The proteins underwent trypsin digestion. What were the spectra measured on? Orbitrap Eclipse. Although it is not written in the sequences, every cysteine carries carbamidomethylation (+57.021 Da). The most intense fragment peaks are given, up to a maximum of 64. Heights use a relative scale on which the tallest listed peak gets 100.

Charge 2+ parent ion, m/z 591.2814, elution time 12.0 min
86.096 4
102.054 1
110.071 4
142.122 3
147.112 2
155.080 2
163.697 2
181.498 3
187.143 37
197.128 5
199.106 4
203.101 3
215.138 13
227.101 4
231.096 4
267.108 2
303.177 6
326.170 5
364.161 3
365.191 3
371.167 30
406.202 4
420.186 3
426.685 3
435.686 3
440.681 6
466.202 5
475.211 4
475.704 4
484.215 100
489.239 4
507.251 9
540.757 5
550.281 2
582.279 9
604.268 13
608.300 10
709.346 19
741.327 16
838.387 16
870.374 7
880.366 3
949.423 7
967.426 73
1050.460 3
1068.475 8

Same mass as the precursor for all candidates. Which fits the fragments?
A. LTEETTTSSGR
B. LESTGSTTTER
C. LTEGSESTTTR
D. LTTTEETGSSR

A fits best.

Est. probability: 90%
Runners-up: TLPEHDADRQ, 5%
Identified fragments under the best match: 406.202 y4 | 507.251 y5 | 608.300 y6 | 709.346 y7 | 838.387 y8 | 967.426 y9 | 484.215 y9 2+ | 1068.475 y10 | 215.138 b2 | 489.239 y5-H2O | 949.423 y9-H2O | 475.211 y9-H2O 2+ | 475.704 y9-NH3 2+ | 1050.460 y10-H2O | 197.128 b2-H2O | 326.170 b3-H2O | 187.143 a2 | 582.279 p-H2O 2+ | 203.101 internal TT | 231.096 internal TE | 86.096 Imm-L/I | 102.054 Imm-E